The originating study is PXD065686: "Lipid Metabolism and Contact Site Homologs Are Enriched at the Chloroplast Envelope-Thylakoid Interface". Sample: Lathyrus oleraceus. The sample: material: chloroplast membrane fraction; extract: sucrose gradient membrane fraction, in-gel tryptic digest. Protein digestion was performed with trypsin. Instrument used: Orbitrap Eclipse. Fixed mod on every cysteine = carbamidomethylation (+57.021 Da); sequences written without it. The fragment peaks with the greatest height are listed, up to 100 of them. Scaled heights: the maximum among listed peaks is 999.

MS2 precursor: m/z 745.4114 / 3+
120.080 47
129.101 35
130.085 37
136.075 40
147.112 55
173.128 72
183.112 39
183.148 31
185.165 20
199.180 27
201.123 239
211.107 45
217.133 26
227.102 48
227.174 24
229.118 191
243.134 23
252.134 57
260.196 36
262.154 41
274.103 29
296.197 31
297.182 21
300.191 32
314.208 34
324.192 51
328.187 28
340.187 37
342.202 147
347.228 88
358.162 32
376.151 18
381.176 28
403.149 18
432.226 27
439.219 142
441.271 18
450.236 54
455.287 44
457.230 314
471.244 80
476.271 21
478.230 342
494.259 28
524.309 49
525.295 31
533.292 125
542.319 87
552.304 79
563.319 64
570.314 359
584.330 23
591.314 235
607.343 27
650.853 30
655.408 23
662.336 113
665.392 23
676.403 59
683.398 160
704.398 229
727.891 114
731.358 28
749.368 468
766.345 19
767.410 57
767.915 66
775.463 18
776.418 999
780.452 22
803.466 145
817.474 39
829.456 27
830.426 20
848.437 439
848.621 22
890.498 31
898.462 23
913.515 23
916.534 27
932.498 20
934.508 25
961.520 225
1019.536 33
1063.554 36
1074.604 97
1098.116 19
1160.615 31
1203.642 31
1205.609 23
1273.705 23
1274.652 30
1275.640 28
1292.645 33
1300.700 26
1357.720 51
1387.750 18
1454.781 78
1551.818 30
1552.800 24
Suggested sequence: EVIDIIPPGPELLVSEGESIK (very strong)
Mods: none
Elemental formula: C101H168N22O34
Calculated mass: 2233.2093 Da
Precursor error: +1.4 ppm
Share of listed intensity explained: 78%
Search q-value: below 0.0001
Observed mass: 2233.212 Da
Residues the ladder does not order: E1-V2
Annotated peaks:
- 129.101: y1-H2O
- 130.085: y1-NH3
- 147.112: y1
- 199.180: internal II-CO
- 201.123: a2
- 211.107: b2-H2O
- 227.102: internal PE
- 227.174: internal II
- 229.118: b2
- 243.134: internal EL
- 252.134: internal PPG
- 260.196: y2
- 274.103: internal SEG
- 300.191: internal LVS
- 314.208: a3
- 324.192: b3-H2O
- 328.187: internal VID
- 340.187: internal PEL
- 342.202: b3
- 347.228: y3
- 381.176: internal PGPE
- 403.149: internal SEGE
- 439.219: b4-H2O
- 441.271: internal VIDI
- 455.287: internal IDII
- 457.230: b4
- 476.271: y4
- 478.230: internal PPGPE
- 494.259: internal PGPEL
- 533.292: y5
- 542.319: a5
- 552.304: b5-H2O
- 570.314: b5
- 591.314: internal PPGPEL
- 607.343: internal PGPELL
- 650.853: y12 2+
- 662.336: y6
- 665.392: b6-H2O
- 683.398: b6
- 727.891: y14 2+
- 731.358: y7-H2O
- 749.368: y7
- 767.410: y15-H2O 2+
- 767.915: y15-H2O 2+ 13C
- 776.418: y15 2+
- 780.452: b7
- 830.426: y8-H2O
- 848.437: y8
- 961.520: y9
- 1074.604: y10
- 1160.615: b11
- 1203.642: y11
- 1273.705: b12
- 1300.700: y12
- 1357.720: y13
- 1454.781: y14
- 1551.818: y15